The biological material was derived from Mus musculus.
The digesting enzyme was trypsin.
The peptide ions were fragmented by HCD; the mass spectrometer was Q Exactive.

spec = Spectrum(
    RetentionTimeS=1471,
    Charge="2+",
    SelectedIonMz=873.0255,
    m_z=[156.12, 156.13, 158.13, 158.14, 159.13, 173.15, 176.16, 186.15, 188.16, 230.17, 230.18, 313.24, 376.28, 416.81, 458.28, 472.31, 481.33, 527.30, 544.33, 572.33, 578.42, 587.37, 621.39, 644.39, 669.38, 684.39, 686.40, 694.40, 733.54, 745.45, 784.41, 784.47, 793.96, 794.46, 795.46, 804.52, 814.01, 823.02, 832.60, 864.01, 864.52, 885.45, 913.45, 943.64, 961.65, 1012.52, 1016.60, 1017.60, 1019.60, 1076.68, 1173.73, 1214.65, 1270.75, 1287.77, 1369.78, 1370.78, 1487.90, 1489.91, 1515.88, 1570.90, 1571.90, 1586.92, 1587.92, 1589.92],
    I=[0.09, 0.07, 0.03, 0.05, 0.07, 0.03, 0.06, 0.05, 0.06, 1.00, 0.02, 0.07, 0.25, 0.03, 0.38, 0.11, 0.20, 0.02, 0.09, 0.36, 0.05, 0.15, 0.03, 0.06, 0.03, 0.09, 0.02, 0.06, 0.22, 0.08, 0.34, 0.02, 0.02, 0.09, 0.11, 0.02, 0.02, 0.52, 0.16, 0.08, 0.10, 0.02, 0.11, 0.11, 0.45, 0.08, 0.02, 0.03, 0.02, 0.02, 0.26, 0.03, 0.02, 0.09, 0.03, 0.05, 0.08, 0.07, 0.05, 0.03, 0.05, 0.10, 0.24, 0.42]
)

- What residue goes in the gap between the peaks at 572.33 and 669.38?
  The residue matching the gap of 97.05 is proline (P), residue mass 97.05.

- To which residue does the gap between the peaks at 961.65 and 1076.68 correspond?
  Subtraction gives 115.03, which matches the residue mass of aspartate (D) (115.03).

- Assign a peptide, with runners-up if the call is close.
  (+229.16)-K(+100.02)NPDEVK(+229.16)K(+229.16)
Estimated probability: 0.90

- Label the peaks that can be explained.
  cleaved tag = 230.17, y1 = 376.28, b1 = 458.28, y4^2 = 481.33, a2 = 544.33, b2 = 572.33, y6^2 = 587.37, y7^2 = 644.39, b3 = 669.38, y2 = 733.54, b4 = 784.41, y3 = 832.60, precursor-H2O^2 = 864.01, precursor-NH3^2 = 864.52, a5 = 885.45, b5 = 913.45, y4-H2O = 943.64, y4 = 961.65, b6 = 1012.52, y5 = 1076.68, y6 = 1173.73, y7-NH3 = 1270.75, y7 = 1287.77, b7 = 1369.78

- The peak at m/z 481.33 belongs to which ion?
  Ion y4^2 is the peak at m/z 481.33: the last 4 residues (EVKK), charge 2+.

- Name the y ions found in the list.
  y1, y2, y3, y4, y5, y6 and y7.

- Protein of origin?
  Parvalbumin alpha (Pvalb, P32848), residues 39 to 46.